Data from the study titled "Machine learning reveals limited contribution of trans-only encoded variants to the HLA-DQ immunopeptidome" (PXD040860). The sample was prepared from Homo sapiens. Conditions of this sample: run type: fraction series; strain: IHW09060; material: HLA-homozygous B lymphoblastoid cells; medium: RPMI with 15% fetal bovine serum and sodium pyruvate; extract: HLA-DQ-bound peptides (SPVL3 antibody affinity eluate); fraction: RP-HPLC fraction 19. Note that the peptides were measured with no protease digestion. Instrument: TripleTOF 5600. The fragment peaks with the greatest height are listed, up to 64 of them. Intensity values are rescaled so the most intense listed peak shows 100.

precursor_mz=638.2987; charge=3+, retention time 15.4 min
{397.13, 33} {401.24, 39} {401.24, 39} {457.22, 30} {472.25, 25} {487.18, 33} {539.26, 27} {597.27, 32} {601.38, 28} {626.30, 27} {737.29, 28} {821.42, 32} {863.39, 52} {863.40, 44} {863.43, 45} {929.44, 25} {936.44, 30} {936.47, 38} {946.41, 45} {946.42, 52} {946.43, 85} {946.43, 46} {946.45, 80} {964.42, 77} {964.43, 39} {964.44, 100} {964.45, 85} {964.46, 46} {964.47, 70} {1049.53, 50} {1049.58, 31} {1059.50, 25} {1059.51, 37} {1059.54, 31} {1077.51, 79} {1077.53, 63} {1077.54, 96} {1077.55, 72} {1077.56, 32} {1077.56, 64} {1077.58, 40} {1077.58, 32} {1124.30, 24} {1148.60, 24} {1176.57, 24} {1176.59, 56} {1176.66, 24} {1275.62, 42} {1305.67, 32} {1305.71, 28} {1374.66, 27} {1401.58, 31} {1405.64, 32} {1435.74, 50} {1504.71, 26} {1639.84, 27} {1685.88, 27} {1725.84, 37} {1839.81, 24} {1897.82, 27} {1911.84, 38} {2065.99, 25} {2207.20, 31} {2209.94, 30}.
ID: DLSRYNNTLVESASTQD
Confidence: 90%
Other contenders: -
Modified residues: none
Calculated mass: 1911.8810 Da
Intensity explained: 21%
Backbone bonds with an ion: 5 of 16
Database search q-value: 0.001
Protein match: Tumor necrosis factor receptor superfamily member 19 (TNFRSF19, Q9NS68)
Residues: 374-390
Species: Homo sapiens
Measured neutral mass: 1911.874 Da
Order not shown by the fragments: D1-R4, Y5-N7, E11-D17
Labelled peaks: 472.25 [b_4] | 737.29 [y_7] | 863.40 [b_7] | 936.47 [a_8] | 946.43 [b_8-H2O] | 964.45 [b_8] | 1049.53 [a_9] | 1059.51 [b_9-H2O] | 1077.54 [b_9] | 1148.60 [a_10] | 1176.59 [b_10] | 1374.66 [b_12-H2O]